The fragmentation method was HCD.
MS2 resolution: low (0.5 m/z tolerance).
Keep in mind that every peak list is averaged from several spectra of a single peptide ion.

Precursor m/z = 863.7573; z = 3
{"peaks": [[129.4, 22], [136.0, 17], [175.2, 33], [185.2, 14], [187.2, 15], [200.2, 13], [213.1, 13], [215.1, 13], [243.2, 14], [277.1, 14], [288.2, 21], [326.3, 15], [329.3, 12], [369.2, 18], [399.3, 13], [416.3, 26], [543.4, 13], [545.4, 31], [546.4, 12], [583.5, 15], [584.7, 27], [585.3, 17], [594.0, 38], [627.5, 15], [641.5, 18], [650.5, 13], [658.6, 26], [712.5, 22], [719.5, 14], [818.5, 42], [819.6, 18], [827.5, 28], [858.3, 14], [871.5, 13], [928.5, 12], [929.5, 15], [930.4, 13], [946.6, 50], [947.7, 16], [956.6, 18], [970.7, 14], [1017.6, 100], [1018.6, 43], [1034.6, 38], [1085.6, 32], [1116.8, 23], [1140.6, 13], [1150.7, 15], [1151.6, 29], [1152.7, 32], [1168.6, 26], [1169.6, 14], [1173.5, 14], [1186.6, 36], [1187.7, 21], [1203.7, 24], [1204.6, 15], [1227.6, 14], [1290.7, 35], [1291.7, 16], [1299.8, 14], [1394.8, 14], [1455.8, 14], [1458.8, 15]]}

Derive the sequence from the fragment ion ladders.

Precursor (3+) at m/z 863.7573: neutral mass 2588.250 Da.

y series, C-terminal end first, starting from the mass of water plus a proton (19.018):
y1 175.2: +156.2 = R
y2 288.2: +113.0 = L/I
y3 416.3: +128.1 = K/Q
y4 545.4: +129.1 = E
y5 658.6: +113.2 = L/I
y? 818.5: +159.9 = a gap that fits C + G (order open)
y? 946.6: +128.1 = K/Q
y? 1017.6: +71.0 = A
y? 1116.8: +99.2 = V
y? 1203.7: +86.9 = S
y? 1290.7: +87.0 = S
Intact peptide (MH+) less the final y ion: 1298.6 = unidentified residues

b ions: N-terminus first, starting mass one proton (1.007):
b? 583.5: +582.5 = unidentified residues
b? 712.5: +129.0 = E
b? 827.5: +115.0 = D
b? 956.6: +129.1 = E
b? 1085.6: +129.0 = E
b? 1186.6: +101.0 = T
b? 1299.8: +113.2 = L/I

So far the sequence reads [gap 582.5]EDEETLSSVA(K/Q)[gap 159.9]LE(K/Q)LR, with masses in place of the unread parts. I and L are not distinguished.

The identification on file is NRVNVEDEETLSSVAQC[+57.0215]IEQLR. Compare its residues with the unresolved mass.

582.5 = NRVNV (calculated 582.324)
159.9 = C[+57.0215] (calculated 160.031)
Peptide mass: 2588.250 Da (calculated).

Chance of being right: 0.99
Explained peaks: 1017.6 -> y8, 946.6 -> y7, 1018.6 -> y8+i, 818.5 -> y6, 594.0 -> b10^2, 1186.6 -> b10, 1290.7 -> y11, 175.2 -> y1, 1085.6 -> b9, 545.4 -> y4, 827.5 -> b7, 416.3 -> y3, 658.6 -> y5, 1168.6 -> b10-H2O, 1203.7 -> y10, 1116.8 -> y9, 712.5 -> b6, 288.2 -> y2, 1187.7 -> b10+i, 641.5 -> b11-H2O^2 or y5-NH3, 956.6 -> b8, 819.6 -> y6+i, 947.7 -> y7+i, 1291.7 -> y11+i, 583.5 -> b5, 929.5 -> y7-NH3, 1204.6 -> y10+i, 1299.8 -> b11, 243.2 -> a2, 1455.8 -> b13-H2O, 543.4 -> b9^2, 650.5 -> b11^2, 399.3 -> y3-NH3, 928.5 -> y7-H2O or a8, 546.4 -> y4+i